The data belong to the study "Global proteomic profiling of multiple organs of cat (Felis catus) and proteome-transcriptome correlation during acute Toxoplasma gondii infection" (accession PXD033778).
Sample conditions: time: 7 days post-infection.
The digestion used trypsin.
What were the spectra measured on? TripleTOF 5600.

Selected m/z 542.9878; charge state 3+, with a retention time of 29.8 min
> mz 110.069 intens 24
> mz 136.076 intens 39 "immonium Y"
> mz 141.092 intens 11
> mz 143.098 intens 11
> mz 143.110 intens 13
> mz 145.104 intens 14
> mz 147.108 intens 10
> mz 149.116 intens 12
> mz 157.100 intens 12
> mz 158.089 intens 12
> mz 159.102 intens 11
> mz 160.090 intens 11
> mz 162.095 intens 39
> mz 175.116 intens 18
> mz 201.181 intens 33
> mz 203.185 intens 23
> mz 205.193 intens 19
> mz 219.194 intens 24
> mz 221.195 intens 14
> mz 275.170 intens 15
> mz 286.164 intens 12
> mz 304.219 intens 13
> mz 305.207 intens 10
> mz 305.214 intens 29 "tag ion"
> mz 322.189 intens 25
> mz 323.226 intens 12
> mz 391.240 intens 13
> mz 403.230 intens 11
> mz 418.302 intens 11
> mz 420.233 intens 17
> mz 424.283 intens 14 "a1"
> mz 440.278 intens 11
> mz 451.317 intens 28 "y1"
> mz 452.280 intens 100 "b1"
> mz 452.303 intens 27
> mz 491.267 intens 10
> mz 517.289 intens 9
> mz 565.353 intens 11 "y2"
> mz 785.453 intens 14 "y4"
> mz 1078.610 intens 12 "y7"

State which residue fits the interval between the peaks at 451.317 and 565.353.
Here the gap is 114.036, a match for asparagine (N) with its residue mass of 114.043.

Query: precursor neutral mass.
Multiplying (m/z − 1.00728) by 3 gives a neutral mass of 1625.942 Da.

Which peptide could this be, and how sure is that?
[+304.2054]-FPPPVGYNK[+304.2054] [near certain, 99%]